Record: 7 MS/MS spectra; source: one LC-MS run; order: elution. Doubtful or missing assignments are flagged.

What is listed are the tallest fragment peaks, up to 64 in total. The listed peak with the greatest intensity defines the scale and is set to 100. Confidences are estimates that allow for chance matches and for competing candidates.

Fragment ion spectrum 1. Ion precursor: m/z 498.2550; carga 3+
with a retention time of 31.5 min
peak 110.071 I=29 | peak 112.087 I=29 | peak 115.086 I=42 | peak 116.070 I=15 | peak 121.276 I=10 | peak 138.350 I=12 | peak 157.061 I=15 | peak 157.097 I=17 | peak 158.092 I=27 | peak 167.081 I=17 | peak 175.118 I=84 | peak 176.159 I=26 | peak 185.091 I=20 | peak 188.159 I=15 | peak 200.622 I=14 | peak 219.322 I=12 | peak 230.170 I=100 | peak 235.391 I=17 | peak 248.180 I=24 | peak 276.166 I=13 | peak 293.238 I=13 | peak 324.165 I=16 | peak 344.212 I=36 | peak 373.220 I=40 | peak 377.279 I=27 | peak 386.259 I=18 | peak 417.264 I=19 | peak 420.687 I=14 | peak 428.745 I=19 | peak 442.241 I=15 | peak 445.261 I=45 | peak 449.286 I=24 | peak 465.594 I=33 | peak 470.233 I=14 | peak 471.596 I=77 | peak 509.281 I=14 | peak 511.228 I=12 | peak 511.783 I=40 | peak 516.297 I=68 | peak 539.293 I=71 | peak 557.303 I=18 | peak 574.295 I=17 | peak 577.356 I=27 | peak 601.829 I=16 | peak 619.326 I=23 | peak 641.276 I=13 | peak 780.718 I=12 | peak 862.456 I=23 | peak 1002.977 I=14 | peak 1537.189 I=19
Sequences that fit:
1. [+229.1629]-NTAPSRPS[+79.9663]PTR, 98%
Matched intensity: 48% | Measured neutral mass: 1491.743 Da
Labelled peaks: 112.087 R-NH3 immonium | 158.092 y1-NH3 | 175.118 y1 | 230.170 cleaved tag | 276.166 y2 | 344.212 b1 | 373.220 y3 | 417.264 a2 | 428.745 b6(2+) | 442.241 y4-H3PO4 | 445.261 b2 | 465.594 prec-H3PO4(3+) | 511.783 b8-H3PO4(2+) | 516.297 b3 | 539.293 y5-H3PO4

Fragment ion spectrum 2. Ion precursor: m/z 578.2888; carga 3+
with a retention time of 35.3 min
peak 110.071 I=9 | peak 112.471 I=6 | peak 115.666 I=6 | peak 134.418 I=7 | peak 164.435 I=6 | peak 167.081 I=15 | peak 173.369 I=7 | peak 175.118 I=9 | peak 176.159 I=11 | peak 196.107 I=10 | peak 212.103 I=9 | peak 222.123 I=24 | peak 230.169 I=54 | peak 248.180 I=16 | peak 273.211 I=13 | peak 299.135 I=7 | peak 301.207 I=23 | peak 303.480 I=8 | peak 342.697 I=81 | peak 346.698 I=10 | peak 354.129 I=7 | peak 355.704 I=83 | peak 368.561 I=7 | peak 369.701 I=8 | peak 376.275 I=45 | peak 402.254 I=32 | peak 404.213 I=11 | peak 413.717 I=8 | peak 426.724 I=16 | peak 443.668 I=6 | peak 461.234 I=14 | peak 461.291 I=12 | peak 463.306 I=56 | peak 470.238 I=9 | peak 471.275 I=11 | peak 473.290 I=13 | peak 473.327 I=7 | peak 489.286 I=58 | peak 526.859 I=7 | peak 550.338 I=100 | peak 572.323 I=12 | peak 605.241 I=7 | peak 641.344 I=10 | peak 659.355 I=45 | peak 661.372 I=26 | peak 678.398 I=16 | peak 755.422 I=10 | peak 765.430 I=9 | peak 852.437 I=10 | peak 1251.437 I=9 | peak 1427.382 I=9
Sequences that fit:
1. [+229.1629]-ATSTS[+79.9663]PNSQSSK[+229.1629], 85%
2. [+229.1629]-ATST[+79.9663]SPNSQSSK[+229.1629], 10%
These differ only in where the modification sits.
Matched intensity: 53% | Measured neutral mass: 1731.845 Da
Labelled peaks (first sequence): 212.103 int PN | 230.169 cleaved tag | 273.211 a1 | 299.135 int PNS | 301.207 b1 | 376.275 y1 | 402.254 b2 | 461.291 a3 | 463.306 y2 | 471.275 b3-H2O | 489.286 b3 | 550.338 y3 | 572.323 b4-H2O | 659.355 b5-H3PO4 | 661.372 y4-NH3 | 678.398 y4 | 765.430 y5

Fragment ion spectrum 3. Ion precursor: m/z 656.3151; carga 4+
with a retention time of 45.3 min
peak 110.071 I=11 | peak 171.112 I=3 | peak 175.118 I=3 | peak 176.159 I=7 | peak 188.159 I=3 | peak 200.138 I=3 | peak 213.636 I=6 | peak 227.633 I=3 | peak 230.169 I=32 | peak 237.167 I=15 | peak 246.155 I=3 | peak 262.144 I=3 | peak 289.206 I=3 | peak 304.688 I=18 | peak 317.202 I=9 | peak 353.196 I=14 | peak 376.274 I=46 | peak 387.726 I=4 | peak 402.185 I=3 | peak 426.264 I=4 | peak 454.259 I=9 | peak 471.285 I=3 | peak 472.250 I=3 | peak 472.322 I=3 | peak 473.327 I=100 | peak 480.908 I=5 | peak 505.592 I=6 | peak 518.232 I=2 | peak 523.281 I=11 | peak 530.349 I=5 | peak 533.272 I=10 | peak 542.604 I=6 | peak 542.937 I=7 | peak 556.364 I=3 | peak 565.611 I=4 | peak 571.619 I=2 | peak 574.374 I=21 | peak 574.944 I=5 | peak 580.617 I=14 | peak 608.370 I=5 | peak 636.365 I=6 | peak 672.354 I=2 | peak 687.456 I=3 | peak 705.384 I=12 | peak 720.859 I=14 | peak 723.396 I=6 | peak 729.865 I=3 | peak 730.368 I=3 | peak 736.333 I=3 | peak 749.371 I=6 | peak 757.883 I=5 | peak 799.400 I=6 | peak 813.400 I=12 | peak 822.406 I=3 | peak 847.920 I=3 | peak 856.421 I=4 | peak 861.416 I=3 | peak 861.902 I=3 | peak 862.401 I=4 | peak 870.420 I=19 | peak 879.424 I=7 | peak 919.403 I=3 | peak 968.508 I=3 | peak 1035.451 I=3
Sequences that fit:
1. [+229.1629]-SHS[+79.9663]LSPTHREDGQNIT[+79.9663]PK[+229.1629], 40%
2. [+229.1629]-SHS[+79.9663]LS[+79.9663]PTHREDGQNITPK[+229.1629], 30%
3. [+229.1629]-SHS[+79.9663]LSPT[+79.9663]HREDGQNITPK[+229.1629], 20%
4. [+229.1629]-SHSLS[+79.9663]PTHREDGQNIT[+79.9663]PK[+229.1629], 5%
These differ only in where the modification sits.
Measured neutral mass: 2621.231 Da
Labelled peaks (first sequence): 110.071 H immonium | 227.633 b2(2+) | 230.169 cleaved tag | 237.167 y2(2+) | 262.144 b3-H3PO4(2+) | 289.206 a1 | 317.202 b1 | 376.274 y1 | 402.185 b5-H2O(2+) | 426.264 a2 | 454.259 b2 | 473.327 y2 | 523.281 b3-H3PO4 | 556.364 y3-H3PO4 | 636.365 b4-H3PO4 | 672.354 b10-H3PO4(2+) | 723.396 b5-H3PO4 | 729.865 b11-H3PO4(2+) | 730.368 b11-H3PO4(2+) M+1 | 736.333 int PTHRED | 822.406 b13-H3PO4(2+) | 879.424 b14-H3PO4(2+) | 919.403 b14-H2O(2+)

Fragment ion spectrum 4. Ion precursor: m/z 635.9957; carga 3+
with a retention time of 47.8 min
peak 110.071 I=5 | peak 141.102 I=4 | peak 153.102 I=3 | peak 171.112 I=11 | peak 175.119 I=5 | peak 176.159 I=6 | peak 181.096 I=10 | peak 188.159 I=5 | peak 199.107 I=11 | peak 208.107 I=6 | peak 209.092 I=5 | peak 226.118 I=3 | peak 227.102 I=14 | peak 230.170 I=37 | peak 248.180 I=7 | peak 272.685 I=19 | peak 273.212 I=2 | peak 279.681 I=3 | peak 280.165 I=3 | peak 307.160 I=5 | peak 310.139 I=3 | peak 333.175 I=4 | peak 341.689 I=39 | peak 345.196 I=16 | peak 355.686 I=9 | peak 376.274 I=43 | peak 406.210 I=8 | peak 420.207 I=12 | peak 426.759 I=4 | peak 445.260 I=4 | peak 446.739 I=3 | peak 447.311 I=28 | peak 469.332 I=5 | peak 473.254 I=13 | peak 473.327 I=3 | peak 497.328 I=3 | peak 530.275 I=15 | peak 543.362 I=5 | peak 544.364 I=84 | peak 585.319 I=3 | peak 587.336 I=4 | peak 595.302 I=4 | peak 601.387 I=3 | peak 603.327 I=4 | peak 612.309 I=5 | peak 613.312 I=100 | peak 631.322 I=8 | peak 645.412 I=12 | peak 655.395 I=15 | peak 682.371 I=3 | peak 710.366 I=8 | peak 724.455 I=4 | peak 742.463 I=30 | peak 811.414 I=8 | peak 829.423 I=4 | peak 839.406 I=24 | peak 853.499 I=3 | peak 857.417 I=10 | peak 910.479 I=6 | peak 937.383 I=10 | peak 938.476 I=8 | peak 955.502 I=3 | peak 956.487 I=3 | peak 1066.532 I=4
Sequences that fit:
1. [+229.1629]-DQGT[+79.9663]PEVQPTPAK[+229.1629], 99%
Matched intensity: 69% | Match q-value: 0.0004 | Measured neutral mass: 1904.965 Da
Labelled peaks: 171.112 int PT-CO | 181.096 int PT-H2O | 199.107 int PT | 209.092 int PE-H2O | 226.118 int QP | 227.102 int PE | 230.170 cleaved tag | 272.685 y3(2+) | 345.196 b1 | 376.274 y1 | 426.759 y6-H2O(2+) | 445.260 a2 | 447.311 y2 | 473.254 b2 | 530.275 b3 | 544.364 y3 | 613.312 b4-H3PO4 | 645.412 y4 | 710.366 b5-H3PO4 | 724.455 y5-H2O | 742.463 y5 | 839.406 b6-H3PO4 | 853.499 y6-NH3 | 937.383 b6 | 938.476 b7-H3PO4 | 1066.532 b8-H3PO4

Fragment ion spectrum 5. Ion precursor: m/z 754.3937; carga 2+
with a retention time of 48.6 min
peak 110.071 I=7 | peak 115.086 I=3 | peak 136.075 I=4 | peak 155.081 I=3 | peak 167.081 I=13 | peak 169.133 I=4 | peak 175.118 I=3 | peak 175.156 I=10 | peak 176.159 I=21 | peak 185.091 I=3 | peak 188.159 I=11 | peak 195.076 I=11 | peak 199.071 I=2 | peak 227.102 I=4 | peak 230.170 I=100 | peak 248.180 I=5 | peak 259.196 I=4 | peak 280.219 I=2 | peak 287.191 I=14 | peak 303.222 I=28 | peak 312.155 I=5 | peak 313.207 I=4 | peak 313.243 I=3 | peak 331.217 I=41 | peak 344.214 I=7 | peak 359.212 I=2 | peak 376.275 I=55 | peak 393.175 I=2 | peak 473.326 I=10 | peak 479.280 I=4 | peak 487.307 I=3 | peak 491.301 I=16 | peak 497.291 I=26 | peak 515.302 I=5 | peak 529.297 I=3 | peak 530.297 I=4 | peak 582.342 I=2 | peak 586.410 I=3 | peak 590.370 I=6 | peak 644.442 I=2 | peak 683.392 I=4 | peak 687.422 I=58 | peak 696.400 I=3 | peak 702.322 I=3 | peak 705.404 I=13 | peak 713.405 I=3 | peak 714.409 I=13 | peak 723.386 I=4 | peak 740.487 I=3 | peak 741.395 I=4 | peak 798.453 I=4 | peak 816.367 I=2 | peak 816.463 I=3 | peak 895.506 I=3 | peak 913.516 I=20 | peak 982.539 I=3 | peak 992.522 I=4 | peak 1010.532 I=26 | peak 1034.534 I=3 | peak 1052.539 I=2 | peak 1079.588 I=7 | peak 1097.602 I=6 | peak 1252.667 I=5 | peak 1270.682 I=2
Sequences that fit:
1. [+229.1629]-TPS[+79.9663]PEPVDK[+229.1629], 95%
Matched intensity: 62% | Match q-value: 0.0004 | Measured neutral mass: 1506.773 Da
Labelled peaks: 227.102 int PE | 230.170 cleaved tag | 303.222 a1 | 312.155 int PVD | 331.217 b1 | 344.214 y4(2+) | 376.275 y1 | 491.301 y2 | 497.291 b3-H3PO4 | 590.370 y3 | 687.422 y4 | 705.404 prec-H3PO4(2+) | 723.386 b5-H3PO4 | 798.453 y5-H2O | 816.463 y5 | 895.506 y6-H2O | 913.516 y6 | 982.539 y7-H3PO4 | 1034.534 b8-H3PO4 | 1079.588 y8-H3PO4

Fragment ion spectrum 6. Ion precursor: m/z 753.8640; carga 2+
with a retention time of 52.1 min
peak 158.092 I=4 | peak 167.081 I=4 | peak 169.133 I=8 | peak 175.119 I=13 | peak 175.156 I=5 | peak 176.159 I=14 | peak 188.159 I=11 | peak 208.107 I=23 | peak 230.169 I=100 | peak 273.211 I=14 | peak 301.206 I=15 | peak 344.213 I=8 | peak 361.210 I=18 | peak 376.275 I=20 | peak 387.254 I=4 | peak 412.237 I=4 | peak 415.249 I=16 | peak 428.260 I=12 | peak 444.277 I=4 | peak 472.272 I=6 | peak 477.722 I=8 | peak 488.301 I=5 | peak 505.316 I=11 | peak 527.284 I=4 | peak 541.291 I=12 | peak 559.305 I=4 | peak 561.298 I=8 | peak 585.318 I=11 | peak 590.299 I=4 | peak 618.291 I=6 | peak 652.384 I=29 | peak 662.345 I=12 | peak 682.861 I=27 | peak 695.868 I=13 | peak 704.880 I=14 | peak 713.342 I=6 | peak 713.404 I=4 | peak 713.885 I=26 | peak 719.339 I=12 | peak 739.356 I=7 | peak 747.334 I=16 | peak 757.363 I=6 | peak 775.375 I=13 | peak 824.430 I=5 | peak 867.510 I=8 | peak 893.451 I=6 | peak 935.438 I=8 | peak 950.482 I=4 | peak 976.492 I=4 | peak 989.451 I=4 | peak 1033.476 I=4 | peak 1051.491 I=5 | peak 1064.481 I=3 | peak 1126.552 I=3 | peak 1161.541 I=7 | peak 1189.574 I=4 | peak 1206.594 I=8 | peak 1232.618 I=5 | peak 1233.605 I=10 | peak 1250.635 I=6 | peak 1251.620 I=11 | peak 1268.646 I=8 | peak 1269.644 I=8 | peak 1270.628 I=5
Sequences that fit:
1. [+229.1629]-ANTS[+79.9663]GDFEK[+229.1629], 90%
2. [+229.1629]-ANT[+79.9663]SGDFEK[+229.1629], 5%
These differ only in where the modification sits.
Matched intensity: 38% | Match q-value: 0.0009 | Measured neutral mass: 1505.713 Da
Labelled peaks (first sequence): 230.169 cleaved tag | 273.211 a1 | 301.206 b1 | 376.275 y1 | 387.254 a2 | 415.249 b2 | 488.301 a3 | 505.316 y2 | 585.318 b4-H3PO4 | 652.384 y3 | 704.880 prec-H3PO4(2+) | 757.363 b6-H3PO4 | 824.430 y5 | 893.451 y6-H3PO4 | 1033.476 b8-H3PO4

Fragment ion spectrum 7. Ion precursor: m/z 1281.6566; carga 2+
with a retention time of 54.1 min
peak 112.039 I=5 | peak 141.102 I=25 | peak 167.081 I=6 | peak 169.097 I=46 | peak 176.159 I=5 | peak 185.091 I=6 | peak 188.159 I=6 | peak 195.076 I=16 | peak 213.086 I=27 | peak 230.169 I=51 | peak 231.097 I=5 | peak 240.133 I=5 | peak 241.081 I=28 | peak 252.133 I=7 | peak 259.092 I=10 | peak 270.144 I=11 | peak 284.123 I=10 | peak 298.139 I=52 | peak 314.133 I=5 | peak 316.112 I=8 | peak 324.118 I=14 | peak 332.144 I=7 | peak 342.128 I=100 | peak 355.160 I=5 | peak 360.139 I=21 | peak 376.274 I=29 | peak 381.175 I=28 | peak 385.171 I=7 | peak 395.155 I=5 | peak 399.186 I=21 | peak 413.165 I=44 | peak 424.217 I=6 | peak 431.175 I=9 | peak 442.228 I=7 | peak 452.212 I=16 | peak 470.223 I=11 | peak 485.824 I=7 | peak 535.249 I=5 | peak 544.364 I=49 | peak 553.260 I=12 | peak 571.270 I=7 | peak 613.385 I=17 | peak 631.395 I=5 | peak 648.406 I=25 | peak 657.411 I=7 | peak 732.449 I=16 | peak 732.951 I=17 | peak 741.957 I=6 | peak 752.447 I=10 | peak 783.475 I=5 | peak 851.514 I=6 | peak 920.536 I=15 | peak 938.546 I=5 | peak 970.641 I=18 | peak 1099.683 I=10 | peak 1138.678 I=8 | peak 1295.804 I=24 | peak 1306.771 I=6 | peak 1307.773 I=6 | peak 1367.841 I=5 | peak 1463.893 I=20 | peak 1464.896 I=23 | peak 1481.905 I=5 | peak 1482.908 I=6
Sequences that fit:
1. [+42.0106]-SETAPAETATPAPVEK[+229.1629]S[+79.9663]PAK[+229.1629], 99%
Matched intensity: 69% | Measured neutral mass: 2561.299 Da
Labelled peaks: 141.102 int AP-CO | 169.097 int AP | 230.169 cleaved tag | 231.097 a2 | 240.133 int APA | 241.081 b2-H2O | 252.133 int TAP-H2O | 259.092 b2 | 270.144 int TAP | 298.139 int PAE | 332.144 a3 | 342.128 b3-H2O | 360.139 b3 | 376.274 y1 | 399.186 int ETAP | 413.165 b4-H2O | 431.175 b4 | 470.223 int PAETA | 544.364 y3 | 571.270 int PAETAT | 613.385 y4-H3PO4 | 732.449 y10-H3PO4(2+) | 732.951 y10-H3PO4(2+) M+1 | 851.514 int PAPVEK[+229.1629] | 970.641 y5-H3PO4 | 1099.683 y6-H3PO4 | 1295.804 y8-H3PO4 | 1463.893 y10-H3PO4 | 1464.896 y10-H3PO4 M+1

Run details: Taxonomy: Homo sapiens. Sample conditions: material: biliary tract cancer cells; strain: KKU-055; time: 30 min; extract: Fe(III)-IMAC phosphopeptide enrichment. Digest: trypsin. Run on Q Exactive.